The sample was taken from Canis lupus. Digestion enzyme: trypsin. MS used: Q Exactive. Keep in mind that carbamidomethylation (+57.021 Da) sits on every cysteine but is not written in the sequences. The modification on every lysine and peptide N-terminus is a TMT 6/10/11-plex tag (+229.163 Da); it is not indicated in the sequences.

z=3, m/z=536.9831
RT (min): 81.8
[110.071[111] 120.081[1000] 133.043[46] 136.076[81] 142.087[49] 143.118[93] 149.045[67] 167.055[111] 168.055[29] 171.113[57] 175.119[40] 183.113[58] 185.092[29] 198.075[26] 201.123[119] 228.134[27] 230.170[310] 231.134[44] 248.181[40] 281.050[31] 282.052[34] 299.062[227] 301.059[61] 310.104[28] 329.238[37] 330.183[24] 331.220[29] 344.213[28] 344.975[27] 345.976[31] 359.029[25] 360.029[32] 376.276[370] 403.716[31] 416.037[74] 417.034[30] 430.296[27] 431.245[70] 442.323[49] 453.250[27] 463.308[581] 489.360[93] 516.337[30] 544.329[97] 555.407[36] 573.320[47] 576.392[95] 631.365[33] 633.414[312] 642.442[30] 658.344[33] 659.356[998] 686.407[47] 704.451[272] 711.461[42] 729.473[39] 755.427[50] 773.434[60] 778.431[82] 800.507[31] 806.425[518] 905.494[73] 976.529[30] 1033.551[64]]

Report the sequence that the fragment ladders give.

The 3+ precursor at m/z 536.9831 corresponds to a neutral mass of 1607.927 Da.

Start at 19.018 (water plus a proton) and follow the y series from the C-terminus:
y1 376.276: +357.258 = K(+229.16)
y2 463.308: +87.032 = S
y3 576.392: +113.084 = L/I
y4 633.414: +57.022 = G
y5 704.451: +71.037 = A
MH+ - last y ion: 904.48 = a stretch that the mass alone does not identify

Beginning at a proton (1.007), read the b ions from the N-terminus:
b ion 344.213: +343.206 = a mass that would fit N, or G + G, after taking off the terminal +229.16
b ion 431.245: +87.032 = S
b ion 544.329: +113.084 = L/I
b ion 659.356: +115.027 = D
b ion 806.425: +147.069 = F
b ion 905.494: +99.069 = V
b ion 976.529: +71.035 = A
b ion 1033.551: +57.022 = G
Taking water and the last b ion from MH+ leaves 557.37 = a stretch that the mass alone does not identify

These singly charged ions give only part of the sequence: [343.206 Da]SLDFVAGLSK. L = Leu or Ile.

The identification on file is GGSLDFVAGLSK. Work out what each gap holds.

[TMT6plex]-GG accounts for the 343.206 gap (calc. 343.206).
Its calculated mass is 1607.929 Da, and the precursor gives 1607.927.

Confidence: 0.99
Matched peaks:
120.081	immonium F
659.356	b5
463.308	y2
806.425	b6
376.276	y1
633.414	y4
230.170	tag ion
704.451	y5
201.123	int(SL)
544.329	b4
576.392	y3
143.118	int(VA-CO)
778.431	a6
905.494	b7
431.245	b3
1033.551	b9
183.113	int(SL-H2O)
171.113	int(VA)
631.365	a5
516.337	a4
976.529	b8
344.213	b2
228.134	int(VAG)